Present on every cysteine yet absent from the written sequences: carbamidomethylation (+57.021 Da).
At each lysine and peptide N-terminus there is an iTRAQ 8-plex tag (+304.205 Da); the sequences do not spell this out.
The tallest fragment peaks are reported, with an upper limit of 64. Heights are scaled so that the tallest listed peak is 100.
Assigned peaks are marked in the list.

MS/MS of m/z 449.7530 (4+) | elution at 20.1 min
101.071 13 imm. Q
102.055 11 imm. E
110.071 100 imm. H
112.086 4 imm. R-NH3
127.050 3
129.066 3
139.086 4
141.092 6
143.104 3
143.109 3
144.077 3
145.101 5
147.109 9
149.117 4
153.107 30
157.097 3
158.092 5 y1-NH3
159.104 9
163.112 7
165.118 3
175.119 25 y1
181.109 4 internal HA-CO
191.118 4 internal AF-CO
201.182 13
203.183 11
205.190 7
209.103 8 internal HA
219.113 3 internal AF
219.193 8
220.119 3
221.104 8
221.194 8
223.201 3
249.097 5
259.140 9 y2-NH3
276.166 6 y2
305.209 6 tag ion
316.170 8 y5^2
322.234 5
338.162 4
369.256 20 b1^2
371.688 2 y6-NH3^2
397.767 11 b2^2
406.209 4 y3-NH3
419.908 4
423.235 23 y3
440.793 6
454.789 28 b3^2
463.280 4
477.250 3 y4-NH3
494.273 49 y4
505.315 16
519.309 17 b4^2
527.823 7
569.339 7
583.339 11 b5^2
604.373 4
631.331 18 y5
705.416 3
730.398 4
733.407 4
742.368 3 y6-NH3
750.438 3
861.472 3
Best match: KGNEQHAFTR
Match probability: 0.99
Other candidates: none in contention
Modifications: only the fixed ones | Mass error: -6.8 ppm | Matched intensity: 63% | Bonds covered: 9 of 9 | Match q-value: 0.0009 | Neutral mass: 1794.983 Da

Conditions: Biological source: Capra hircus. Conditions of this sample: strain: Anhui white goat; material: ovary; itraq mix: prepubertal and pubertal ovaries. Protein cleavage by trypsin. Analysis was carried out on Q Exactive HF.